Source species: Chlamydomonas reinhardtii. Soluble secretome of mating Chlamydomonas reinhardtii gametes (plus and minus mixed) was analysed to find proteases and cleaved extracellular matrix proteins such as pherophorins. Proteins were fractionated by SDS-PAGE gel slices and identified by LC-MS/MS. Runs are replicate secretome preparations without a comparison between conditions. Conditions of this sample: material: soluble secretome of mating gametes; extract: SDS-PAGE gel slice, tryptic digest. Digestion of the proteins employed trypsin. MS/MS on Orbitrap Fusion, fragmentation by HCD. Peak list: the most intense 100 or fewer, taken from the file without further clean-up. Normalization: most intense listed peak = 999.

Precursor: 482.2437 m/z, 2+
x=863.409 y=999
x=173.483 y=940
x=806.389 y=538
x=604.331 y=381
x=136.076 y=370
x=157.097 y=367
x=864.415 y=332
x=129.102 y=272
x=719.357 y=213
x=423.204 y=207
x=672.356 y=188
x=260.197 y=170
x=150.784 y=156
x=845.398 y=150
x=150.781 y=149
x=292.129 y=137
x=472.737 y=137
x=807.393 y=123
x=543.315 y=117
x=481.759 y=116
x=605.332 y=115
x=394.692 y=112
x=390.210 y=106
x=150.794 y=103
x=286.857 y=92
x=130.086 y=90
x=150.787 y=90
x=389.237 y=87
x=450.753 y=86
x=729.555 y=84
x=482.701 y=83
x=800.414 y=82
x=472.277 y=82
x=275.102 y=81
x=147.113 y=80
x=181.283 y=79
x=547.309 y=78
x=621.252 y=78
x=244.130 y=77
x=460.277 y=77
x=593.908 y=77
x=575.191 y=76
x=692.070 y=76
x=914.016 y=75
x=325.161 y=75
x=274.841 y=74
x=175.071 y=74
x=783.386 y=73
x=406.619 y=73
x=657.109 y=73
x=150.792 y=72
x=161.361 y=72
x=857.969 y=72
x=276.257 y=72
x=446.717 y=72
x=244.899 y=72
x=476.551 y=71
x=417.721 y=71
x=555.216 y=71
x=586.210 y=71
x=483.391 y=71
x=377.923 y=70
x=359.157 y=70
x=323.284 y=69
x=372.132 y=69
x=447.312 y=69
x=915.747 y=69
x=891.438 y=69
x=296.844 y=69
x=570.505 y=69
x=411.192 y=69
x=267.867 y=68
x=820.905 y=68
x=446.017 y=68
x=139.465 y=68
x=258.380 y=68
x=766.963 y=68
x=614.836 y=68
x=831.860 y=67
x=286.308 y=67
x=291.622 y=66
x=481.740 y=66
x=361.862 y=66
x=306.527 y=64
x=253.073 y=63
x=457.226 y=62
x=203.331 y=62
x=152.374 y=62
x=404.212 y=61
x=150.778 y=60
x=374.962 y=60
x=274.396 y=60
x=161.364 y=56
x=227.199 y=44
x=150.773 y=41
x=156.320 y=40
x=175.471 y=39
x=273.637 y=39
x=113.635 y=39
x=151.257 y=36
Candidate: YQEAPVEK 90%
Modified residues: none; Chemical formula: C43H66N10O15; Calculated monoisotopic mass: 962.4709 Da; Mass error: +2.0 ppm; Intensity explained: 13%; Cleavages seen: 5 of 7; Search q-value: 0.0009; Neutral mass: 962.473 Da; Order not shown by the fragments: P5-E7
Labelled peaks:
y1-H2O 129.102
y1-NH3 130.086
imm Y 136.076
y1 147.113
b2-NH3 275.102
b2 292.129
y4 472.277
y5 543.315
y6 672.356
y7-NH3 783.386
y7 800.414
Probably mixed in: VGSDGSAELK, charge 2, m/z 481.74; its peaks: b2 157.097, b3 244.130, y2 260.197, b4 359.157, y3 389.237, y4 460.277, y5 547.309, y6 604.331, y7 719.357, y8 806.389, y9 863.409